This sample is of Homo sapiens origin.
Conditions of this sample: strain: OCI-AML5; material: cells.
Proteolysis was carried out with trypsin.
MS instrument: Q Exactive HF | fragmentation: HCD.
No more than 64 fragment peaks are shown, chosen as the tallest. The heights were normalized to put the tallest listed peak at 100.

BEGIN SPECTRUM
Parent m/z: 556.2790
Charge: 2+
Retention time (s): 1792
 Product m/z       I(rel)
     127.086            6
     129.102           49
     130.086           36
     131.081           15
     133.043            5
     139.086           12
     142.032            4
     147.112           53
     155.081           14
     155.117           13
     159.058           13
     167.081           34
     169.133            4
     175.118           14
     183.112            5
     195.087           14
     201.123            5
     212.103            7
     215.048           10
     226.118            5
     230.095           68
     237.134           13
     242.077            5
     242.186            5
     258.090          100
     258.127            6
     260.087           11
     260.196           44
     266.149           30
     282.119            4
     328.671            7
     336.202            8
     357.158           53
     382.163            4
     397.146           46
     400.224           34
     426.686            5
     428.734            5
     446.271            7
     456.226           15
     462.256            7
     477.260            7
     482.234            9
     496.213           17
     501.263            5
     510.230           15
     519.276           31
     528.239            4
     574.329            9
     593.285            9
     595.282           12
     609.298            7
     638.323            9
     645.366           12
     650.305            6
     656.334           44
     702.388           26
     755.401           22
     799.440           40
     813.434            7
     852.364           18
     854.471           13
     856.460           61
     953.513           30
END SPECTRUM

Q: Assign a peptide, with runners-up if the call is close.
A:
* [+26.0157]-AC[+57.0215]VVHGSDLK, 90%

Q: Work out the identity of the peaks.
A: 147.112: y1, 260.196: y2, 462.256: y4, 519.276: y5, 656.334: y6, 328.671: y6 2+, 755.401: y7, 854.471: y8, 258.090: b2, 357.158: b3, 456.226: b4, 593.285: b5, 650.305: b6, 852.364: b8, 426.686: b8 2+, 129.102: y1-H2O, 130.086: y1-NH3, 242.186: y2-H2O, 501.263: y5-H2O, 638.323: y6-H2O, 230.095: a2, 195.087: internal HG, 237.134: internal VH, 242.077: internal GSD-H2O, 260.087: internal GSD, 282.119: internal HGS, 336.202: internal VVH, 397.146: internal HGSD, 133.043: Imm-C(cam)

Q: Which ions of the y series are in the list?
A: y1, y2, y4, y5, y6, y7 and y8.

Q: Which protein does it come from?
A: Sodium/potassium-transporting ATPase subunit alpha-1 (ATP1A1, P05023), residues 662 to 671; the same sequence is also encoded elsewhere (other genes: 1).